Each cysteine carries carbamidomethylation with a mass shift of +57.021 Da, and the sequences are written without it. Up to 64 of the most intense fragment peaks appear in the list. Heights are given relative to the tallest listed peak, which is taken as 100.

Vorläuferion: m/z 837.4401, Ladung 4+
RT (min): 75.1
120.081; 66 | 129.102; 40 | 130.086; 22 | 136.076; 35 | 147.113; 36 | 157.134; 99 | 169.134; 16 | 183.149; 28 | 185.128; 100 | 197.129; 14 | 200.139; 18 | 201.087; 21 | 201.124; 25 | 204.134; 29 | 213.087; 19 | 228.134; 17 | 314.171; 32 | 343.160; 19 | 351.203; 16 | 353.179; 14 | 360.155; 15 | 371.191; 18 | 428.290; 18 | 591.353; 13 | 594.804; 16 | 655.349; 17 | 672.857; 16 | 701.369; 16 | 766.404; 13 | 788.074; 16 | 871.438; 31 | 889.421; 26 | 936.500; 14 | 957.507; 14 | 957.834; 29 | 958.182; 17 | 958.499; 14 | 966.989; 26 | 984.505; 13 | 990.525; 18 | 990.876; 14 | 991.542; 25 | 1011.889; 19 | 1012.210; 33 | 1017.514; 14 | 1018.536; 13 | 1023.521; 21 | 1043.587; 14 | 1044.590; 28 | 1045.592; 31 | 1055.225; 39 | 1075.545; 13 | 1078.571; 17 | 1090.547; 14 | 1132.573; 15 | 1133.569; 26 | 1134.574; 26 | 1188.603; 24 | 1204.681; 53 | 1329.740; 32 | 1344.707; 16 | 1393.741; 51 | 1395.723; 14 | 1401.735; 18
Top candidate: LAEYSGRPTVNLLSDLSHPLQAITDFM(+15.99)TIK (0.90)
Modified residues: oxidation on M27
Observed mass: 3345.731 Da
Order not fixed by the main ion series: L1-A2, S5-N11, S14-H18, P19-A22, I23-D25, F26-I29
What each peak is: b2 (185.128), a2 (157.134), F immonium (120.081), y12 (1393.741), y1-H2O (129.102), y1 (147.113), Y immonium (136.076), b3 (314.171), y12-CH4SO (1329.740), y26³⁺ 13C (957.834), y17²⁺ (966.989), y9-CH4SO (991.542), b11 (1188.603), y1-NH3 (130.086), y5 (655.349), b11²⁺ (594.804), b19-NH3²⁺ (1017.514), y26³⁺ (957.507), y8 (984.505), y5-CH4SO (591.353)

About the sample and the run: Enzymatic digestion was performed using trypsin. Fragment spectra were generated by HCD and measured on Orbitrap Exploris 480.